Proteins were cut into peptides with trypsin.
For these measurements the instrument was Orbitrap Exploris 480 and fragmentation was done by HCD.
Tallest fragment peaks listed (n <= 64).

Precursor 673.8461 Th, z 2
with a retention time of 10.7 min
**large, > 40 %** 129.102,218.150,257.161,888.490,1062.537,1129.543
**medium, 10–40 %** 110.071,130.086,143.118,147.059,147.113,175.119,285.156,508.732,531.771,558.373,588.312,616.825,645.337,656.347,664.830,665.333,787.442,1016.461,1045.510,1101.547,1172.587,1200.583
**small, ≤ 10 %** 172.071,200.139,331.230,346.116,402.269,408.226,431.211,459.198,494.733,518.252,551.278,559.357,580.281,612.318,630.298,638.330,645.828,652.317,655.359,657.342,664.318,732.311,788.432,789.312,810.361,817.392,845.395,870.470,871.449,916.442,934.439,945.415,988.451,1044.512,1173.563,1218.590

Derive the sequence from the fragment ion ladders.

Precursor m/z = 673.8461, charge = 2+, neutral mass = 1345.678 Da.

Beginning at water plus a proton (19.018), read the y ions from the C-terminus:
y1 147.113: +128.095 = K
y2 218.150: +71.037 = A
y3 331.230: +113.080 = L/I
y4 402.269: +71.039 = A
y5 558.373: +156.104 = R
y7 787.442: +229.069 = a gap (could be D + N, in either order)
y8 888.490: +101.048 = T
y(n) 1062.537: +174.047 = a gap (could be A + C, or S + S, in either order)
Delta (MH+ - last y): 284.15 = a gap (could be Q + R, in either order)

b series (read from the N-terminus; start 1.007, a proton):
b(n) 172.071: +171.064 = a gap (could be G + N, in either order)
b(n) 285.156: +113.085 = L/I
b(n) 459.198: +174.042 = a gap (could be A + C, in either order)
b(n) 789.312: +330.114 = a gap, not read here
b(n) 945.415: +156.103 = R
b(n) 1016.461: +71.046 = A
b(n) 1129.543: +113.082 = L/I
b(n) 1200.583: +71.040 = A
Last b -> MH+ - H2O (whole peptide): 128.09 = K

From these steps alone: (171.064 Da)L(174.042 Da)T(229.069 Da)RALAK. Read L as L or I.

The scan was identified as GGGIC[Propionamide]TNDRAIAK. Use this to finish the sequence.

GGG weighs 171.064, for the gap of 171.064.
C[Propionamide] weighs 174.046, for the gap of 174.042.
ND weighs 229.070, for the gap of 229.069.
The peptide's calculated mass is 1345.677 Da.

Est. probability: 90%
Ion assignments:
y1-H2O	129.102
y1-NH3	130.086
y1	147.113
b3	172.071
y2-H2O	200.139
y2	218.150
a4	257.161
b4	285.156
y3	331.230
y4	402.269
b5	459.198
b10^2	508.732
y9^2	531.771
y5	558.373
y10^2	588.312
y11^2	616.825
y12^2	645.337
p-NH3^2	665.333
y7	787.442
b8	789.312
y8-H2O	870.470
y8	888.490
b9	945.415
b10	1016.461
y9-NH3	1045.510
y9	1062.537
a11	1101.547
b11	1129.543
a12	1172.587
b12	1200.583